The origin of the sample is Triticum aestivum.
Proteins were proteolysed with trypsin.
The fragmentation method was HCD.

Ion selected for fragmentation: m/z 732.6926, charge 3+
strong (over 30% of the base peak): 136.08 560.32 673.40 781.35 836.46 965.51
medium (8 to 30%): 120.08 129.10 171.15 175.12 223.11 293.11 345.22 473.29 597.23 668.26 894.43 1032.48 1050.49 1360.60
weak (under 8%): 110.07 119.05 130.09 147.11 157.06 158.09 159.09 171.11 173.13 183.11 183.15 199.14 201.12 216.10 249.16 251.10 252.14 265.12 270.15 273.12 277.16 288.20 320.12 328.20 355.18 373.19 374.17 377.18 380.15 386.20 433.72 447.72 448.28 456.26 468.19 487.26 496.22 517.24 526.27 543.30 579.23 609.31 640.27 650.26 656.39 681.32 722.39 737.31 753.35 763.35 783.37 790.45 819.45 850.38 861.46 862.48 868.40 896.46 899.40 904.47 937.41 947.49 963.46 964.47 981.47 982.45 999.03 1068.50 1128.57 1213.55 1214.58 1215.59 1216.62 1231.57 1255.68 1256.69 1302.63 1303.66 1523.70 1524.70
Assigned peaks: y1 175.12, y2 288.20, y3 345.22, y4 473.29, y5 560.32, y6 673.40, y7 836.46, y8 965.51, y9 1128.57, y10 1215.59, y11 1302.63, b5 468.19, b6 597.23, b7 668.26, b8 781.35, b9 894.43, b9²⁺ 447.72, b10 981.47, b11 1068.50, b12 1231.57, b13 1360.60, y1-NH3 158.09, y3-NH3 328.20, y4-NH3 456.26, y5-NH3 543.30, y8-H2O 947.49, b7-H2O 650.26, b10-H2O 963.46, b11-H2O 1050.49, b12-H2O 1213.55, a7 640.27, a8 753.35, internal GL 171.11, internal LS-CO 173.13, internal LS-H2O 183.11, internal LS 201.12, internal SQ 216.10, internal SY-CO 223.11, internal YI-CO 249.16, internal SY 251.10, internal YE-CO 265.12, internal SQG 273.12, internal YI 277.16, internal YE 293.11, internal SYE 380.15, internal ISQG 386.20, imm H 110.07, imm Y 136.08
Possible peptides:
#1 GDGTHEAILSSYEYISQGLR (secure)
Modified residues: none; Molecular formula: C95H146N26O34; Monoisotopic mass: 2195.0495 Da; Precursor mass error: +3.0 ppm; Share of listed intensity explained: 79%; Backbone bonds with an ion: 15 of 19; Cleavage: one end was not made by the enzyme